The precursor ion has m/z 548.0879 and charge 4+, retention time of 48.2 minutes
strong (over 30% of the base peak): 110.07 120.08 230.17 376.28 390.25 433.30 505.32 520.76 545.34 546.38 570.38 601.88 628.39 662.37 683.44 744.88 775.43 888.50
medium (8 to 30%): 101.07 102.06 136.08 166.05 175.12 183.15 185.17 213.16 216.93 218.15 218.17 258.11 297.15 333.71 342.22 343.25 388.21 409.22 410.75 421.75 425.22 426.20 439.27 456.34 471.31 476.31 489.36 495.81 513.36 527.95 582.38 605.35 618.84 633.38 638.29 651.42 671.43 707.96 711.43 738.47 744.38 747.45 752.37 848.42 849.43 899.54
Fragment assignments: 110.07 (H immonium) | 185.17 (IV-CO internal) | 213.16 (IV internal) | 230.17 (whole tag) | 333.71 (y4-NH3++) | 342.22 (y4++) | 343.25 (b1) | 376.28 (y1) | 410.75 (y5++) | 433.30 (y2) | 439.27 (y6++) | 456.34 (b2) | 495.81 (y7++) | 513.36 (b3) | 545.34 (y8++) | 546.38 (y3) | 601.88 (y9++) | 605.35 (b15+++) | 628.39 (b4) | 651.42 (y10++) | 683.44 (y4) | 707.96 (y11++) | 711.43 (b5-CH4SO) | 775.43 (b5) | 888.50 (b6)
ID: [+229.1629]-LLGN[+0.9840]M[+15.9949]IVIVLGHHLGK[+229.1629], 0.99
PTMs: a TMT 6/10/11-plex tag on the N-terminus, deamidation on N4, oxidation on M5 and a TMT 6/10/11-plex tag on K16; Monoisotopic mass: 2188.3172 Da; Observed mass: 2188.322 Da; Order not shown by the fragments: none

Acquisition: Taxonomy: Rattus norvegicus. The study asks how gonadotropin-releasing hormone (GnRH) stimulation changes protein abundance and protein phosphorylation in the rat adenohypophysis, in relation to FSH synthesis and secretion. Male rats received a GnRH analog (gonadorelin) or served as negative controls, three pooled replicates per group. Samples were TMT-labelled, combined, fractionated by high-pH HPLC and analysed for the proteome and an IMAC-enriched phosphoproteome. Sample conditions: material: adenohypophysis; multiplexed conditions: negative control and GnRH (gonadorelin) treated. Peptides were generated by digestion with trypsin. The mass spectrometer used was Q Exactive HF, with HCD as the fragmentation method.